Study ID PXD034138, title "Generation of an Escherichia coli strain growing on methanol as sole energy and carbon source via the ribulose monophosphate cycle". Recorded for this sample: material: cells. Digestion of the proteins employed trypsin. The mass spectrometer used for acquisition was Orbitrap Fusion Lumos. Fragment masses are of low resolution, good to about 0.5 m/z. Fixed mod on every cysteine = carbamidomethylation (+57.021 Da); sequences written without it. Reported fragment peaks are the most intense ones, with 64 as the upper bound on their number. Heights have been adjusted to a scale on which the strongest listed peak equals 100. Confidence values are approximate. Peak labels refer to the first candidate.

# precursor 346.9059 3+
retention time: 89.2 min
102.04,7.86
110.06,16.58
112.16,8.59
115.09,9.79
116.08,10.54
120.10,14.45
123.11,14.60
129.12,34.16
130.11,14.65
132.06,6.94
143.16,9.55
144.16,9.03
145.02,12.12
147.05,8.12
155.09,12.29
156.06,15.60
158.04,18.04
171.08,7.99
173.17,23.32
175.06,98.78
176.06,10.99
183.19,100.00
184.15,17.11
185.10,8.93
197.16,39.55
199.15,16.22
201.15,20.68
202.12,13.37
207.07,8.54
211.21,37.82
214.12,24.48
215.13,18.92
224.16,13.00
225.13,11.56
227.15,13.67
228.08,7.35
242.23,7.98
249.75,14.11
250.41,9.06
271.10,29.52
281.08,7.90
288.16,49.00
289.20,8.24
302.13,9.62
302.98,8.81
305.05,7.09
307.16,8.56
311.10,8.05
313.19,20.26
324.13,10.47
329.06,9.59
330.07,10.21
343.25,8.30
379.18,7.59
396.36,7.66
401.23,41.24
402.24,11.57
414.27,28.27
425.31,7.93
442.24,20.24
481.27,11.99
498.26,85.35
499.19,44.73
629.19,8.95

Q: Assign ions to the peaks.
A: 175.06 [y1], 288.16 [y2], 401.23 [y3], 498.26 [y4], 249.75 [y4^2], 242.23 [b2], 343.25 [b3], 442.24 [b4], 158.04 [y1-NH3], 224.16 [b2-H2O], 425.31 [b4-NH3], 214.12 [a2], 271.10 [b5^2 or y2-NH3], 402.24 [y3 M+1]

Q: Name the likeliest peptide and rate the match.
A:
1. KITVVPILR: 0.99